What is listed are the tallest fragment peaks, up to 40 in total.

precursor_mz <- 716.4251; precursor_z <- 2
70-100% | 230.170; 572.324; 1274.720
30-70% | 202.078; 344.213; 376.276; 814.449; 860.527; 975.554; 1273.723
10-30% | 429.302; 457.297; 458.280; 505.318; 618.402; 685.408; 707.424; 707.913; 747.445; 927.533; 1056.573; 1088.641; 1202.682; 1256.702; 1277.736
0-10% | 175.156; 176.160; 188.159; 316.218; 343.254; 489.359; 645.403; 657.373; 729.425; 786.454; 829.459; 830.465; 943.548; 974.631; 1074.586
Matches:
#1 [TMT6plex]-NLDLELEK[TMT6plex], possible
#2 [TMT6plex]-NLDELLEK[TMT6plex], unlikely
#3 [TMT6plex]-NIDELLEK[TMT6plex], unlikely
Precursor neutral mass: 1430.836 Da
Fragment assignments under the best match: 376.276 y1 | 505.318 y2 | 618.402 y3 | 747.445 y4 | 860.527 y5 | 975.554 y6 | 1088.641 y7 | 344.213 b1 | 457.297 b2 | 572.324 b3 | 685.408 b4 | 814.449 b5 | 927.533 b6 | 1056.573 b7 | 316.218 a1 | 429.302 a2 | 786.454 a5 | 707.424 p-H2O++ | 707.913 p-NH3++ | 230.170 intact tag

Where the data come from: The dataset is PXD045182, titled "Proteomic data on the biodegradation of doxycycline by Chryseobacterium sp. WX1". Source organism: Chryseobacterium sp. P567. Proteins were cut into peptides with trypsin. Acquisition: HCD on Orbitrap Exploris 480.